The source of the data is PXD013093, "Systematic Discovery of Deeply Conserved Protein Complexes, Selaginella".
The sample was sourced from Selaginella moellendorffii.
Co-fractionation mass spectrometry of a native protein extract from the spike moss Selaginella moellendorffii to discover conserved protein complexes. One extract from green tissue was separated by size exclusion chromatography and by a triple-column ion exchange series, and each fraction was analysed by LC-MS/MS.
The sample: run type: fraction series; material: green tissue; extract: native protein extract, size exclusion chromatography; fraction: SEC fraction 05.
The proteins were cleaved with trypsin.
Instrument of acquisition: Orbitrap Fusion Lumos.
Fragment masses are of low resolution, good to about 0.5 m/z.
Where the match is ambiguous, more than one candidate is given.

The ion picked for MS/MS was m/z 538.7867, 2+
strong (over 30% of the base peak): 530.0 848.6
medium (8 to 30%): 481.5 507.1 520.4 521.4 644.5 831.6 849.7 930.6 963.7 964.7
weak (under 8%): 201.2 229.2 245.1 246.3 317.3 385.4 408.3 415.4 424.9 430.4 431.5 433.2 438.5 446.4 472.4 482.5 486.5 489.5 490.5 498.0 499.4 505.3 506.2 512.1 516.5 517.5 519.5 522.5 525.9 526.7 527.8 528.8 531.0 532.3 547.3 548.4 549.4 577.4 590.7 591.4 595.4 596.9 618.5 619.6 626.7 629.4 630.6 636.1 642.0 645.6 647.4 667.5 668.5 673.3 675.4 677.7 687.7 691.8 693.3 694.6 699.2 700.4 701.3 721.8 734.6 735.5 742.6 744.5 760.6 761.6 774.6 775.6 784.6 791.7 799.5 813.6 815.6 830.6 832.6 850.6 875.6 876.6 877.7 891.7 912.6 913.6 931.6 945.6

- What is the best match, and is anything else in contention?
  - IDGM[Oxidation]DVLAVK 0.99

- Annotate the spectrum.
  - 246.3: y2
- 317.3: y3
- 430.4: y4
- 644.5: y6
- 848.6: y8
- 963.7: y9
- 433.2: b4
- 548.4: b5
- 647.4: b6
- 930.6: b9
- 774.6: y7-17
- 945.6: y9-18
- 629.4: b6-18
- 742.6: b7-18
- 813.6: b8-18
- 912.6: b9-18
- 831.6: b8 or y8-17
- 530.0: p-18^2
- 431.5: y4+i
- 775.6: y7-17+i
- 849.7: y8+i
- 913.6: b9-18+i
- 931.6: b9+i
- 964.7: y9+i

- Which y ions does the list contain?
  y2, y3, y4, y6, y8 and y9.

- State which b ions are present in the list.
  b4, b5, b6 and b9.